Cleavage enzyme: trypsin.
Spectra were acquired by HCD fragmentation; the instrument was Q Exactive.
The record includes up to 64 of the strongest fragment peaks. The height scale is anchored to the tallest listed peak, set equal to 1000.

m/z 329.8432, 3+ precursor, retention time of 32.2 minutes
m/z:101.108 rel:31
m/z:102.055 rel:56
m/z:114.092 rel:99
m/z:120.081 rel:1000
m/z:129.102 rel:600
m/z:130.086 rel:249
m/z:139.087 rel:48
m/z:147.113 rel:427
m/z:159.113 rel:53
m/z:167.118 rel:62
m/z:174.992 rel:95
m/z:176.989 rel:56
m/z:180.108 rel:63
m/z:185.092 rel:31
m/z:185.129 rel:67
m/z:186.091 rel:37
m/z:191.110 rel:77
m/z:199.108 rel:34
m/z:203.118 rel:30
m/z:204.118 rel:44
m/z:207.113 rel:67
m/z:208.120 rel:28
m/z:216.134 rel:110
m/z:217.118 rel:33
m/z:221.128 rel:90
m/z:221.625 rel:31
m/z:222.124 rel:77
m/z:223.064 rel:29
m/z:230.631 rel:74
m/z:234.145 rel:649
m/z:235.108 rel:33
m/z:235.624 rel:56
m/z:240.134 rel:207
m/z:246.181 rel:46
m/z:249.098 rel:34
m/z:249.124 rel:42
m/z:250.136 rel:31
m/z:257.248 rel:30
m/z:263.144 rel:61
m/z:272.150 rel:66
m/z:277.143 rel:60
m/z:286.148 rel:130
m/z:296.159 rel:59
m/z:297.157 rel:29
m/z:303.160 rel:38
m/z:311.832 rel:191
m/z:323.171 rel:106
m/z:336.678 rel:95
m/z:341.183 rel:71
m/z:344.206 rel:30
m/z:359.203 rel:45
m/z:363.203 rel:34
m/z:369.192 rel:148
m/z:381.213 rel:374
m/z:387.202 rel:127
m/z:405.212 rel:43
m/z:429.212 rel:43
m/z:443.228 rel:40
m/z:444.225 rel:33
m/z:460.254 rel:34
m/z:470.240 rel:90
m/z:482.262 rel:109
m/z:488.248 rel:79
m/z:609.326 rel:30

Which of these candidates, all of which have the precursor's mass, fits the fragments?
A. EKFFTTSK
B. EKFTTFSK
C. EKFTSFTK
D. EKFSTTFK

EKFTTFSK, listed as B. The matched b and y ions number 3 for A, 6 for B, 3 for C and 2 for D.

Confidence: 98%
Assignments:
101.11: immonium K
102.06: a(1)
120.08: immonium F
129.10: y(1)-H2O
130.09: y(1)-NH3
147.11: y(1)
191.11: y(3)²⁺
207.11: FS-CO internal
216.13: y(2)-H2O
217.12: y(2)-NH3
221.13: FT-CO internal
234.15: y(2)
235.11: FS internal
240.13: b(2)-H2O
249.12: FT internal
363.20: y(3)-H2O
381.21: y(3)
387.20: b(3)-H2O
405.21: b(3)
482.26: y(4)
488.25: b(4)-H2O